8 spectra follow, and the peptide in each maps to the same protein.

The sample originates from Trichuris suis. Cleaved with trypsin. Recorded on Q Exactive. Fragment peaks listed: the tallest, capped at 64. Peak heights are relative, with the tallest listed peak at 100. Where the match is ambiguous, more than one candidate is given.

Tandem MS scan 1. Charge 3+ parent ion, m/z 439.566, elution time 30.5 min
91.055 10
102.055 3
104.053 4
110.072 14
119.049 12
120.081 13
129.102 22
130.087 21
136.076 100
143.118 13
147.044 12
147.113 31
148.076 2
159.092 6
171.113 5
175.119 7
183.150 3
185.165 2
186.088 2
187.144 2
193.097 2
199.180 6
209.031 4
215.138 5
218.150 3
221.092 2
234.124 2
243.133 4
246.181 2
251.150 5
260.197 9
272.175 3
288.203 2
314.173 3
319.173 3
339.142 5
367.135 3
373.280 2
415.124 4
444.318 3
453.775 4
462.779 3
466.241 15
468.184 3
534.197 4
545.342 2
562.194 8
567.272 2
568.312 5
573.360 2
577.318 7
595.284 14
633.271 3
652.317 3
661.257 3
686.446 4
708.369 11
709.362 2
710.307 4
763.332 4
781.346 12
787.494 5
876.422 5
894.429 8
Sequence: YGGDHTLEALIK - 0.99
Peaks accounted for:
91.055 10 ?
102.055 3 imm(E)
104.053 4 ?
110.072 14 imm(H)
119.049 12 ?
120.081 13 ?
129.102 22 y1-H2O
130.087 21 y1-NH3
136.076 100 imm(Y)
143.118 13 ?
147.044 12 ?
147.113 31 y1
148.076 2 ?
159.092 6 ?
171.113 5 ?
175.119 7 ?
183.150 3 ?
185.165 2 ?
186.088 2 ?
187.144 2 y3 2+
193.097 2 a2
199.180 6 ?
209.031 4 ?
215.138 5 int(TL)
218.150 3 ?
221.092 2 b2
234.124 2 ?
243.133 4 int(LE)
246.181 2 ?
251.150 5 ?
260.197 9 y2
272.175 3 ?
288.203 2 ?
314.173 3 int(LEA)
319.173 3 ?
339.142 5 ?
367.135 3 int(GGDH)
373.280 2 y3
415.124 4 ?
444.318 3 y4
453.775 4 y8-H2O 2+
462.779 3 y8 2+
466.241 15 ?
468.184 3 ?
534.197 4 ?
545.342 2 ?
562.194 8 ?
567.272 2 ?
568.312 5 y11-H2O 2+
573.360 2 y5
577.318 7 y11 2+
595.284 14 ?
633.271 3 ?
652.317 3 ?
661.257 3 ?
686.446 4 y6
708.369 11 ?
709.362 2 ?
710.307 4 ?
763.332 4 ?
781.346 12 ?
787.494 5 y7
876.422 5 ?
894.429 8 ?

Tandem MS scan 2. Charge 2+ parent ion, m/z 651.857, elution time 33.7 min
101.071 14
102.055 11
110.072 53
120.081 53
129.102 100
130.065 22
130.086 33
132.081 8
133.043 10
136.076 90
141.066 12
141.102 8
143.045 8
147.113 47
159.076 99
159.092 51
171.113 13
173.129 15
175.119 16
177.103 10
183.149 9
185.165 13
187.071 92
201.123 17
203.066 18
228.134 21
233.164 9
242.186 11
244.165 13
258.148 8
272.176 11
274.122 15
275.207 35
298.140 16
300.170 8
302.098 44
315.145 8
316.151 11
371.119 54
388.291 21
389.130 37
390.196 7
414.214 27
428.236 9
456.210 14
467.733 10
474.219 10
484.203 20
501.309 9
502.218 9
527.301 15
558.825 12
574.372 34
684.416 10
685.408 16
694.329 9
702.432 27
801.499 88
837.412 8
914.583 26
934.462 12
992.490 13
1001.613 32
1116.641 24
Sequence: DADSIVQWLKK - 0.99
Peaks accounted for:
101.071 14 imm(Q)
102.055 11 ?
110.072 53 ?
120.081 53 ?
129.102 100 y1-H2O
130.065 22 ?
130.086 33 y1-NH3
132.081 8 ?
133.043 10 ?
136.076 90 ?
141.066 12 ?
141.102 8 ?
143.045 8 ?
147.113 47 y1
159.076 99 a2
159.092 51 imm(W)
171.113 13 ?
173.129 15 int(SI-CO)
175.119 16 ?
177.103 10 ?
183.149 9 ?
185.165 13 ?
187.071 92 b2
201.123 17 int(SI)
203.066 18 int(DS)
228.134 21 int(VQ)
233.164 9 ?
242.186 11 int(LK)
244.165 13 ?
258.148 8 ?
272.176 11 int(WL-CO)
274.122 15 ?
275.207 35 y2
298.140 16 int(DSI-H2O)
300.170 8 int(WL)
302.098 44 b3
315.145 8 int(QW)
316.151 11 int(DSI)
371.119 54 b4-H2O
388.291 21 y3
389.130 37 b4
390.196 7 ?
414.214 27 int(VQW)
428.236 9 ?
456.210 14 ?
467.733 10 ?
474.219 10 a5
484.203 20 b5-H2O
501.309 9 y8 2+
502.218 9 b5
527.301 15 int(IVQW)
558.825 12 y9 2+
574.372 34 y4
684.416 10 ?
685.408 16 y5-NH3
694.329 9 ?
702.432 27 y5
801.499 88 y6
837.412 8 ?
914.583 26 y7
934.462 12 ?
992.490 13 ?
1001.613 32 y8
1116.641 24 y9

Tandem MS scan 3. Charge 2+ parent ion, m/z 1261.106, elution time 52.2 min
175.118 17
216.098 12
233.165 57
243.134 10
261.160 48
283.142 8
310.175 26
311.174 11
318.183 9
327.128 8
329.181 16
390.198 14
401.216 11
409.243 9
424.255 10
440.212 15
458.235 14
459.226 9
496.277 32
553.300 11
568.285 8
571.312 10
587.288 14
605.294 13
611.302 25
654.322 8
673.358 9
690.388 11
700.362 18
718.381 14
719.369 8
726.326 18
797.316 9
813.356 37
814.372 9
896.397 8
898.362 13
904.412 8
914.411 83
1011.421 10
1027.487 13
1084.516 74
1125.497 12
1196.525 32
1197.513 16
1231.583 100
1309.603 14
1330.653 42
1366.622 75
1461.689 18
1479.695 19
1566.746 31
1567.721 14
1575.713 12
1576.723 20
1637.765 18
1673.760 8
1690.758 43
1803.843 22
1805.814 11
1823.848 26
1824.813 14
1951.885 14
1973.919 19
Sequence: FLESAGLIDNMVFGITSDDSVYK - 0.90
Peaks accounted for:
175.118 17 ?
216.098 12 int(SAG)
233.165 57 a2
243.134 10 int(LE)
261.160 48 b2
283.142 8 ?
310.175 26 y2
311.174 11 ?
318.183 9 int(FGI)
327.128 8 ?
329.181 16 int(SAGL)
390.198 14 b3
401.216 11 ?
409.243 9 y3
424.255 10 ?
440.212 15 ?
458.235 14 ?
459.226 9 b4-H2O
496.277 32 y4
553.300 11 ?
568.285 8 ?
571.312 10 ?
587.288 14 b6-H2O
605.294 13 b6
611.302 25 y5
654.322 8 ?
673.358 9 ?
690.388 11 ?
700.362 18 b7-H2O
718.381 14 b7
719.369 8 ?
726.326 18 y6
797.316 9 ?
813.356 37 y7
814.372 9 ?
896.397 8 y8-H2O
898.362 13 ?
904.412 8 ?
914.411 83 y8
1011.421 10 ?
1027.487 13 y9
1084.516 74 y10
1125.497 12 ?
1196.525 32 ?
1197.513 16 ?
1231.583 100 y11
1309.603 14 ?
1330.653 42 y12
1366.622 75 ?
1461.689 18 y13
1479.695 19 ?
1566.746 31 ?
1567.721 14 ?
1575.713 12 y14
1576.723 20 y14 M+1
1637.765 18 ?
1673.760 8 y15-NH3
1690.758 43 y15
1803.843 22 y16
1805.814 11 ?
1823.848 26 ?
1824.813 14 ?
1951.885 14 ?
1973.919 19 y18
Probably co-isolated: FLFYGAGEASIGIANLTC[Carbamidomethyl]MAMER (2+), giving y1 175.12, y10 1196.53, y11 1309.60, y12 1366.62, y14 1566.75, y17 1823.85

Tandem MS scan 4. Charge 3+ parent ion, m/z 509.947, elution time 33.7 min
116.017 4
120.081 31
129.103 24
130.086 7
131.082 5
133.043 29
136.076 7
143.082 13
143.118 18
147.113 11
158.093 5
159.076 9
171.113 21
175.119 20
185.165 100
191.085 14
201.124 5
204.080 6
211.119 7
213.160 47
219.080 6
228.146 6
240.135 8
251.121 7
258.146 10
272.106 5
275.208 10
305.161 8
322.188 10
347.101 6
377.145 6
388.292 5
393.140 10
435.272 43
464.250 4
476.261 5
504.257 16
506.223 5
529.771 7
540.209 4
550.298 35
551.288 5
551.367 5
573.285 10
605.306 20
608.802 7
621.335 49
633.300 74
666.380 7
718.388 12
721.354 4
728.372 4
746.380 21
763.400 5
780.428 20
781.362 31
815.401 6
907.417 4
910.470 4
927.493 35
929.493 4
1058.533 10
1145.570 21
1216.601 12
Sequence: VLVASMFNDYLKK - 0.99
Peaks accounted for:
116.017 4 ?
120.081 31 imm(F)
129.103 24 y1-H2O
130.086 7 y1-NH3
131.082 5 ?
133.043 29 ?
136.076 7 imm(Y)
143.082 13 ?
143.118 18 ?
147.113 11 y1
158.093 5 ?
159.076 9 ?
171.113 21 ?
175.119 20 ?
185.165 100 a2
191.085 14 ?
201.124 5 ?
204.080 6 ?
211.119 7 ?
213.160 47 b2
219.080 6 ?
228.146 6 ?
240.135 8 int(VAS-H2O)
251.121 7 ?
258.146 10 int(VAS)
272.106 5 ?
275.208 10 y2
305.161 8 ?
322.188 10 ?
347.101 6 ?
377.145 6 int(FND)
388.292 5 y3
393.140 10 int(NDY)
435.272 43 ?
464.250 4 y7 2+
476.261 5 ?
504.257 16 ?
506.223 5 int(NDYL)
529.771 7 y8 2+
540.209 4 int(FNDY)
550.298 35 ?
551.288 5 ?
551.367 5 ?
573.285 10 y9 2+
605.306 20 ?
608.802 7 y10 2+
621.335 49 ?
633.300 74 ?
666.380 7 y5
718.388 12 ?
721.354 4 ?
728.372 4 ?
746.380 21 ?
763.400 5 y6-NH3
780.428 20 y6
781.362 31 ?
815.401 6 ?
907.417 4 ?
910.470 4 y7-NH3
927.493 35 y7
929.493 4 ?
1058.533 10 y8
1145.570 21 y9
1216.601 12 y10

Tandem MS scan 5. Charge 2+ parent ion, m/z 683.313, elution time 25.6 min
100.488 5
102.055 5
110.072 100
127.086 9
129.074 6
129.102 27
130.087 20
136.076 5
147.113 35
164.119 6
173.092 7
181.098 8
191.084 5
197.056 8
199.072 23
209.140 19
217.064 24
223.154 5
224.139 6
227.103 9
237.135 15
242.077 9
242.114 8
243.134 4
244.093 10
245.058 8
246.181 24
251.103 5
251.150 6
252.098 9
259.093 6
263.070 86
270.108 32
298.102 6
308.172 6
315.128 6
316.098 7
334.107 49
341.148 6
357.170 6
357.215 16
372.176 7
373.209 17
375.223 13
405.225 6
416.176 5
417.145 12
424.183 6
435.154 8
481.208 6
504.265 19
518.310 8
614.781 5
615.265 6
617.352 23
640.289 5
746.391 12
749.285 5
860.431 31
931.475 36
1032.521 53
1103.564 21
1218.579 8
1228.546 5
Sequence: M[Oxidation]DATANELEEVK - 0.99
Peaks accounted for:
100.488 5 ?
102.055 5 imm(E)
110.072 100 ?
127.086 9 ?
129.074 6 ?
129.102 27 y1-H2O
130.087 20 y1-NH3
136.076 5 ?
147.113 35 y1
164.119 6 ?
173.092 7 int(AT)
181.098 8 ?
191.084 5 ?
197.056 8 ?
199.072 23 b2-CH4SO
209.140 19 ?
217.064 24 ?
223.154 5 ?
224.139 6 ?
227.103 9 ?
237.135 15 ?
242.077 9 ?
242.114 8 ?
243.134 4 int(EL)
244.093 10 int(NE)
245.058 8 b2-H2O
246.181 24 y2
251.103 5 ?
251.150 6 ?
252.098 9 ?
259.093 6 int(EE)
263.070 86 b2
270.108 32 b3-CH4SO
298.102 6 ?
308.172 6 ?
315.128 6 int(ANE)
316.098 7 b3-H2O
334.107 49 b3
341.148 6 ?
357.170 6 ?
357.215 16 y3-H2O
372.176 7 int(ELE)
373.209 17 ?
375.223 13 y3
405.225 6 ?
416.176 5 int(TANE)
417.145 12 b4-H2O
424.183 6 ?
435.154 8 b4
481.208 6 ?
504.265 19 y4
518.310 8 ?
614.781 5 ?
615.265 6 ?
617.352 23 y5
640.289 5 ?
746.391 12 y6
749.285 5 b7
860.431 31 y7
931.475 36 y8
1032.521 53 y9
1103.564 21 y10
1218.579 8 y11
1228.546 5 ?

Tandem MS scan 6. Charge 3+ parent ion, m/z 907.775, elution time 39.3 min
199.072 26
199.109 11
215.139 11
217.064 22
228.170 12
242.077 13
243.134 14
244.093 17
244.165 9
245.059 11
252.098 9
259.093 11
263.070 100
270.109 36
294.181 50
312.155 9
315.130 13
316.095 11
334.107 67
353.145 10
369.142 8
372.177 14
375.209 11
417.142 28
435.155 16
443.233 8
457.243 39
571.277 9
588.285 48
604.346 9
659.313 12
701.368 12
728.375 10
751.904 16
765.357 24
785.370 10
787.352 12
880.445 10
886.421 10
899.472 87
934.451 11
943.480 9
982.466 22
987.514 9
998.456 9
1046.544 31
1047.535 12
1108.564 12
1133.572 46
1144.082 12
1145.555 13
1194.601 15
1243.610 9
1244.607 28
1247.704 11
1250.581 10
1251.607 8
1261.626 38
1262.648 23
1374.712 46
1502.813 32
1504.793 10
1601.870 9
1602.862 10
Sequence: M[Oxidation]DATANELEEVKIQSFPTIMYFK - 0.99
Peaks accounted for:
199.072 26 b2-CH4SO
199.109 11 int(PT)
215.139 11 int(TI)
217.064 22 ?
228.170 12 int(VK)
242.077 13 ?
243.134 14 int(EL)
244.093 17 int(NE)
244.165 9 ?
245.059 11 b2-H2O
252.098 9 ?
259.093 11 int(EE)
263.070 100 b2
270.109 36 b3-CH4SO
294.181 50 y2
312.155 9 ?
315.130 13 int(ANE)
316.095 11 b3-H2O
334.107 67 b3
353.145 10 ?
369.142 8 ?
372.177 14 int(ELE)
375.209 11 ?
417.142 28 b4-H2O
435.155 16 b4
443.233 8 int(PTIM)
457.243 39 y3
571.277 9 ?
588.285 48 y4
604.346 9 ?
659.313 12 ?
701.368 12 y5
728.375 10 ?
751.904 16 y12 2+
765.357 24 ?
785.370 10 ?
787.352 12 ?
880.445 10 ?
886.421 10 ?
899.472 87 y7
934.451 11 ?
943.480 9 ?
982.466 22 ?
987.514 9 ?
998.456 9 ?
1046.544 31 y8
1047.535 12 ?
1108.564 12 y18 2+
1133.572 46 y9
1144.082 12 y19 2+
1145.555 13 ?
1194.601 15 y20 2+
1243.610 9 y10-H2O
1244.607 28 y10-NH3
1247.704 11 ?
1250.581 10 ?
1251.607 8 ?
1261.626 38 y10
1262.648 23 ?
1374.712 46 y11
1502.813 32 y12
1504.793 10 ?
1601.870 9 y13
1602.862 10 y13 M+1

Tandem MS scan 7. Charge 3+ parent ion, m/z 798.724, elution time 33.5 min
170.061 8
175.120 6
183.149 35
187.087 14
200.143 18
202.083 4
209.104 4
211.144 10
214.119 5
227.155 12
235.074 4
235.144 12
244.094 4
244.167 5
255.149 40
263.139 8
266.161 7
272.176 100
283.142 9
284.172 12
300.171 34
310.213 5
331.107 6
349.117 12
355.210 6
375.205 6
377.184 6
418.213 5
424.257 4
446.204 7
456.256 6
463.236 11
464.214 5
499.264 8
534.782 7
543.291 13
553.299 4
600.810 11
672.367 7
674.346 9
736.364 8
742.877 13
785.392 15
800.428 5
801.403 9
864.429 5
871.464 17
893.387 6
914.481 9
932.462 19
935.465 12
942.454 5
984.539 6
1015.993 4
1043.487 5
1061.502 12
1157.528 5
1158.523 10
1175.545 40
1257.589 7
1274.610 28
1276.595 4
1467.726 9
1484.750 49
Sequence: WIYVNSM[Oxidation]PIVNEFNQSTAHK - 0.99
Peaks accounted for:
170.061 8 ?
175.120 6 ?
183.149 35 int(PI-CO)
187.087 14 ?
200.143 18 ?
202.083 4 int(NS)
209.104 4 int(AH)
211.144 10 int(PI)
214.119 5 int(VN)
227.155 12 ?
235.074 4 int(SM[Oxidation])
235.144 12 int(YV-CO)
244.094 4 int(NE)
244.167 5 ?
255.149 40 ?
263.139 8 int(YV)
266.161 7 y2-H2O
272.176 100 a2
283.142 9 ?
284.172 12 y2
300.171 34 b2
310.213 5 int(PIV)
331.107 6 int(NSM[Oxidation]-H2O)
349.117 12 int(NSM[Oxidation])
355.210 6 y3
375.205 6 ?
377.184 6 int(YVN)
418.213 5 ?
424.257 4 int(PIVN)
446.204 7 ?
456.256 6 y4
463.236 11 b3
464.214 5 int(YVNS)
499.264 8 ?
534.782 7 ?
543.291 13 y5
553.299 4 int(PIVNE)
600.810 11 ?
672.367 7 ?
674.346 9 ?
736.364 8 ?
742.877 13 y13 2+
785.392 15 y7
800.428 5 ?
801.403 9 ?
864.429 5 ?
871.464 17 ?
893.387 6 b7-NH3
914.481 9 ?
932.462 19 y8
935.465 12 ?
942.454 5 ?
984.539 6 ?
1015.993 4 ?
1043.487 5 y9-H2O
1061.502 12 y9
1157.528 5 y10-H2O
1158.523 10 y10-NH3
1175.545 40 y10
1257.589 7 y11-NH3
1274.610 28 y11
1276.595 4 ?
1467.726 9 y13-NH3
1484.750 49 y13

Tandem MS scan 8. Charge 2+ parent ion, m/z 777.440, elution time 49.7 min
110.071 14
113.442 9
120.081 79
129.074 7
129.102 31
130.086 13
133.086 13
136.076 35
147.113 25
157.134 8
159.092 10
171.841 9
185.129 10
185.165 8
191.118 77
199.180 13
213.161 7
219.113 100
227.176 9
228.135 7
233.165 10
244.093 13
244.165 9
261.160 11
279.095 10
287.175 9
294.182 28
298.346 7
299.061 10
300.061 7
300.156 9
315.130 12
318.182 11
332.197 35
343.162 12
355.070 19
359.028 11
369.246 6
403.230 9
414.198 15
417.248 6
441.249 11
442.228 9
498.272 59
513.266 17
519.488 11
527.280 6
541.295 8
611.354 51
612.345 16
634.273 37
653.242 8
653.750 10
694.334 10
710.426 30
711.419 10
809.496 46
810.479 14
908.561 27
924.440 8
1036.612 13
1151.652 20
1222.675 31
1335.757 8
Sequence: AFIADQVVVIGFFK - 0.99
Peaks accounted for:
110.071 14 ?
113.442 9 ?
120.081 79 imm(F)
129.074 7 ?
129.102 31 y1-H2O
130.086 13 y1-NH3
133.086 13 ?
136.076 35 ?
147.113 25 y1
157.134 8 int(IA-CO)
159.092 10 ?
171.841 9 ?
185.129 10 int(IA)
185.165 8 int(VI-CO)
191.118 77 a2
199.180 13 ?
213.161 7 int(VI)
219.113 100 b2
227.176 9 ?
228.135 7 int(QV)
233.165 10 int(FI-CO)
244.093 13 int(DQ)
244.165 9 ?
261.160 11 int(FI)
279.095 10 ?
287.175 9 ?
294.182 28 y2
298.346 7 ?
299.061 10 ?
300.061 7 ?
300.156 9 int(IAD)
315.130 12 int(ADQ)
318.182 11 int(IGF)
332.197 35 b3
343.162 12 int(DQV)
355.070 19 ?
359.028 11 ?
369.246 6 ?
403.230 9 b4
414.198 15 int(ADQV)
417.248 6 int(VIGF)
441.249 11 y3
442.228 9 int(DQVV)
498.272 59 y4
513.266 17 ?
519.488 11 ?
527.280 6 ?
541.295 8 ?
611.354 51 y5
612.345 16 ?
634.273 37 ?
653.242 8 ?
653.750 10 ?
694.334 10 ?
710.426 30 y6
711.419 10 ?
809.496 46 y7
810.479 14 ?
908.561 27 y8
924.440 8 ?
1036.612 13 y9
1151.652 20 y10
1222.675 31 y11
1335.757 8 y12

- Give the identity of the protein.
  Protein disulfide-isomerase (M513_06612, A0A085N2H7).

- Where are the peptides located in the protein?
  DADSIVQWLKK (118-128), AFIADQVVVIGFFK (145-158), FLESAGLIDNMVFGITSDDSVYK (168-190), WIYVNSMPIVNEFNQSTAHK (224-243), VLVASMFNDYLKK (367-379), MDATANELEEVK (421-432), MDATANELEEVKIQSFPTIMYFK (421-443), YGGDHTLEALIK (452-463).

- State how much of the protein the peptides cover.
  116 out of 490 residues (24%).